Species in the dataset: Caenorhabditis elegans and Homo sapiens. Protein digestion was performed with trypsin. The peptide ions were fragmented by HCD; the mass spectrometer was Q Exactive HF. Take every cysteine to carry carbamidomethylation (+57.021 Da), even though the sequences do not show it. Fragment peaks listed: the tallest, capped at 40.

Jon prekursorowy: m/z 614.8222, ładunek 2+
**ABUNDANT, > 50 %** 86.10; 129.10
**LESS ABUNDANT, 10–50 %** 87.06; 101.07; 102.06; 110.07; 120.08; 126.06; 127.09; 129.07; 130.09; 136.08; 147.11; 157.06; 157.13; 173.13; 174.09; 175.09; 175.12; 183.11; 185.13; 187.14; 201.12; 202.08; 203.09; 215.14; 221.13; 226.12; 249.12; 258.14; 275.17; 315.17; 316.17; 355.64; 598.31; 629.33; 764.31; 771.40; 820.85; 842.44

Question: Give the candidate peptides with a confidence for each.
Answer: AMLAAAAPQEQK
Probability: 0.99
Competing matches: none in contention

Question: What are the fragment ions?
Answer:
imm. L/I: 86.10
imm. Q: 101.07
imm. E: 102.06
y1-18: 129.10
y1-17: 130.09
y1: 147.11
a2: 175.09
b2: 203.09
y2-17: 258.14
y2: 275.17
b3: 316.17
y5: 629.33
y7: 771.40
y8: 842.44

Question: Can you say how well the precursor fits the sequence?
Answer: Expected m/z 614.8214; deviation +1.4 ppm.

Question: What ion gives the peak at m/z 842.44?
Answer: mz=842.44; ion=y8; description=the last 8 residues (AAAPQEQK), charge 1+

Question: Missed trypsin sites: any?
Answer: The peptide contains none.

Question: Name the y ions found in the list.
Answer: y1, y2, y5, y7 and y8.